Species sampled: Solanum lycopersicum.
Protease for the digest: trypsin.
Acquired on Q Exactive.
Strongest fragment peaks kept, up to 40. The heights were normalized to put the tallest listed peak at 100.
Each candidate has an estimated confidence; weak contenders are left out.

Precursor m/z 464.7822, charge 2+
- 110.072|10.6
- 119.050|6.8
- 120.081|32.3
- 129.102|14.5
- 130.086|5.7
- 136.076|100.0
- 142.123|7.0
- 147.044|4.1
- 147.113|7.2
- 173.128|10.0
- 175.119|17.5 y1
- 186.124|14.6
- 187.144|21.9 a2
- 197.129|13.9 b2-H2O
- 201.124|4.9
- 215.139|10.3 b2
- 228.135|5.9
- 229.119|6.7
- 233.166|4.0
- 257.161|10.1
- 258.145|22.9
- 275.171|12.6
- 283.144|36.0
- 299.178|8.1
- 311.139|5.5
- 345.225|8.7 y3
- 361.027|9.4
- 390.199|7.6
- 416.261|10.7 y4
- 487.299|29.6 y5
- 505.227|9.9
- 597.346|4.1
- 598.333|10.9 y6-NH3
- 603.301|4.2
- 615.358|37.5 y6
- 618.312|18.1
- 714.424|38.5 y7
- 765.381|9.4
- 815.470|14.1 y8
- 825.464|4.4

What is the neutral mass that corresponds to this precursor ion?
Computed: 927.550 Da. Method: (m/z − 1.00728) × 2.

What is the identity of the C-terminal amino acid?
Arginine, R.

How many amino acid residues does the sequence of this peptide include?
Residue count: 9.

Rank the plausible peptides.
LTVQAAGLR - very high, 99%
Likely co-fragmented peptide: YFLDDQK (2+, m/z 464.72): y1 (147.113), y2 (275.171), b2 (311.139), y3 (390.199), y4 (505.227), y5 (618.312), y6 (765.381)